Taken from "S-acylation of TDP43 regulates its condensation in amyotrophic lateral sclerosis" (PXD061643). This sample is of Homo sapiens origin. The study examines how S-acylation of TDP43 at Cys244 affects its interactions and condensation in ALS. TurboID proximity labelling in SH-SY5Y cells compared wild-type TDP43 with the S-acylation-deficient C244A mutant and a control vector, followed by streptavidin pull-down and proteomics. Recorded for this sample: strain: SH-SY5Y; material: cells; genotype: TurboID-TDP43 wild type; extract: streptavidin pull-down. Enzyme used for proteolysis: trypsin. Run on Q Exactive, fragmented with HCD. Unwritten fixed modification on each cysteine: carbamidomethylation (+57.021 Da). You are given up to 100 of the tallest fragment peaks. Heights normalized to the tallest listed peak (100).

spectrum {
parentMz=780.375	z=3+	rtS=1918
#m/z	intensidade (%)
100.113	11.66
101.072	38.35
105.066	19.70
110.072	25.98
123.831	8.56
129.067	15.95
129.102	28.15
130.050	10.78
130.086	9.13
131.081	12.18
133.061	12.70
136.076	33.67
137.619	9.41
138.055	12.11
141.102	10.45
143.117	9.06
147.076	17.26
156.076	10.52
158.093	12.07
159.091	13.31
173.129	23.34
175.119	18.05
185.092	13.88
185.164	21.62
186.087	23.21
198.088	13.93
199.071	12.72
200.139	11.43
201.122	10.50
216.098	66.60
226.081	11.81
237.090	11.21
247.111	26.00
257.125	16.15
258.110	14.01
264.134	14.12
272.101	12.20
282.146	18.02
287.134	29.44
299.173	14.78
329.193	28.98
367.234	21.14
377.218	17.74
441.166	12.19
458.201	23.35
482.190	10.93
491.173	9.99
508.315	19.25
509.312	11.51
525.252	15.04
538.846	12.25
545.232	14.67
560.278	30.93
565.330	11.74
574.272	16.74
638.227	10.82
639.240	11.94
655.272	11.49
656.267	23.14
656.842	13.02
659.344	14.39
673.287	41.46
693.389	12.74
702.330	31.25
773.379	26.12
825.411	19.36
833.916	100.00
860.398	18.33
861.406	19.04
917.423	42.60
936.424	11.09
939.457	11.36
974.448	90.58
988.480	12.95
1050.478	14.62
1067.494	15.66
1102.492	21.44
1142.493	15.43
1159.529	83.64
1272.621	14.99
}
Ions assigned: 101.072 [Imm-Q], 158.093 [y1-NH3+], 173.129 [SI-CO internal], 175.119 [y1+], 185.092 [PS internal], 186.087 [GQ internal], 198.088 [b2-H2O+], 199.071 [b2-NH3+], 201.122 [SI internal], 216.098 [b2+], 264.134 [PPS-H2O internal], 282.146 [PPS internal], 287.134 [b3+], 299.173 [LGQ internal], 329.193 [y3+], 508.315 [PPSIL internal], 545.232 [b6+], 565.330 [PPSILG internal], 574.272 [y5+], 655.272 [b7-H2O+], 656.267 [b7-NH3+], 673.287 [b7+], 702.330 [y6+], 773.379 [y7+], 825.411 [y17-NH3++], 833.916 [y17++], 860.398 [y8+], 861.406 [y8+ isotope], 917.423 [y9+], 936.424 [b10-H2O+], 974.448 [y10+], 1050.478 [b11-NH3+], 1067.494 [b11+], 1102.492 [y11+], 1142.493 [y12-NH3+], 1159.529 [y12+], 1272.621 [y13+]
Possible sequences:
1) SQASGNQPPSILGQGGSAQNMGPR [99%]
PTMs: none; Monoisotopic mass: 2338.1084 Da; Matched intensity: 61%; Backbone bonds with an ion: 15 of 23; Protein's organism: Homo sapiens